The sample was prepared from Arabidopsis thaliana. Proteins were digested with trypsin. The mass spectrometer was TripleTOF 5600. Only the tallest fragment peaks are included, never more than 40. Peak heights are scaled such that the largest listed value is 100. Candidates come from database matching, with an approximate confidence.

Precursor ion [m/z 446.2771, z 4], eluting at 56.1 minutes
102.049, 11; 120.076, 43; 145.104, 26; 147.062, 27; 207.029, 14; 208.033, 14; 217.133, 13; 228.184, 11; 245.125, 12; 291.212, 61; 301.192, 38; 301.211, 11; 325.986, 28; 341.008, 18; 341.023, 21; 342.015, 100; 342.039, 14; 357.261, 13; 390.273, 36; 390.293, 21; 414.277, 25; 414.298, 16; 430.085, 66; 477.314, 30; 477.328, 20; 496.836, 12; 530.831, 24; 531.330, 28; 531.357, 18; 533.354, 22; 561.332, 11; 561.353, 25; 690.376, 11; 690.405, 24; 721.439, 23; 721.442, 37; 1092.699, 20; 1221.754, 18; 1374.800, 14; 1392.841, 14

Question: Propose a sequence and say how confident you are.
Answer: (itraq4)-IVGFEVK(itraq4)PFSVK(itraq4)
Probability: 0.99
Lower-ranked matches: nothing close

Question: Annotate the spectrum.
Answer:
* 291.212 = y1+
* 357.261 = b2+
* 414.277 = b3+
* 477.314 = y3+
* 531.330 = b7++
* 533.354 = a4+
* 561.353 = b4+
* 690.405 = b5+
* 721.439 = y5+
* 1092.699 = y7+
* 1221.754 = y8+
* 1374.800 = b10-H2O+

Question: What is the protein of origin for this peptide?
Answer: Transmembrane 9 superfamily member 10 (TMN10, Q8RWW1), residues 193 to 204 (other genes whose proteins hold it: 4).

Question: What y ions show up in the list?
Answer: y1, y3, y5, y7 and y8.

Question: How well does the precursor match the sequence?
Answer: Calculation gives m/z 446.2777, hence an error of -1.3 ppm.

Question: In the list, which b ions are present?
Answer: b2, b3, b4, b5 and b7.